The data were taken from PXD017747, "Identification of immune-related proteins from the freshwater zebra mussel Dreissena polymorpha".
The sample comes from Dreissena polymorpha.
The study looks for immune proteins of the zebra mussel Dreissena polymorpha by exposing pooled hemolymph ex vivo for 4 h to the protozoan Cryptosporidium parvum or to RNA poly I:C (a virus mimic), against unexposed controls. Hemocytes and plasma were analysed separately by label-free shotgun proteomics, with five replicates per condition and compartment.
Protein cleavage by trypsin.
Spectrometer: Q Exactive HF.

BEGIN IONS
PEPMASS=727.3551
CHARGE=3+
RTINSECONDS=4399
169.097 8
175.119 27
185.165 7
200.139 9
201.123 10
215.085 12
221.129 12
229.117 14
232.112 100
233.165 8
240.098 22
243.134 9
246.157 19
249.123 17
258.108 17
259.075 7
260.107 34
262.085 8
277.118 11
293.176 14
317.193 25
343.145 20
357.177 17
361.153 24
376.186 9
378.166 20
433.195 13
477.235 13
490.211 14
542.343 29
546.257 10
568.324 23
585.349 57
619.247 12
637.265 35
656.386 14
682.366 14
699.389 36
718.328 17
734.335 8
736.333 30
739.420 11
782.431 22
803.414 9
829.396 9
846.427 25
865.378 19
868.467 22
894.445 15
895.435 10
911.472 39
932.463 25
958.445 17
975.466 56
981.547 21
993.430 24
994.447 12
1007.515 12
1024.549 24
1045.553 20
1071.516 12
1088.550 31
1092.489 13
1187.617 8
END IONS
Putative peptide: C[Carbamidomethyl]VTFEVEQVIEM[Oxidation]NPK[Carbamyl]AAR
Conf.: probable, 90%
PTMs: carbamidomethylation on C1, oxidation on M12 and carbamylation on K15; Theoretical neutral mass: 2179.0402 Da; Precursor mass error: +1.5 ppm; Matched intensity: 75%; Bond coverage: 14 of 17; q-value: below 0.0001; Measured neutral mass: 2179.043 Da; Order not shown by the fragments: C1-V2, F4-E5, P14-K15
Ions assigned: 175.12 y1, 201.12 VT internal, 221.13 TF-CO internal, 229.12 EV internal, 232.11 a2, 240.10 EQ-H2O internal, 243.13 IE internal, 246.16 y2, 249.12 TF internal, 258.11 EQ internal, 260.11 b2, 262.09 M[Oxidation]N internal, 277.12 FE internal, 293.18 y5²⁺, 317.19 y3, 343.15 b3-H2O, 357.18 VEQ internal, 361.15 b3, 376.19 FEV internal, 378.17 TFE internal, 477.24 VTFE internal, 490.21 b4-H2O, 568.32 y5-NH3, 585.35 y5, 637.27 b5, 682.37 y6-NH3, 699.39 y6, 718.33 b6-H2O, 736.33 b6, 782.43 y7-CH4SO, 829.40 y7-NH3, 846.43 y7, 865.38 b7, 911.47 y8-CH4SO, 958.45 y8-NH3, 975.47 y8, 993.43 b8, 1024.55 y9-CH4SO, 1071.52 y9-NH3, 1088.55 y9, 1187.62 y10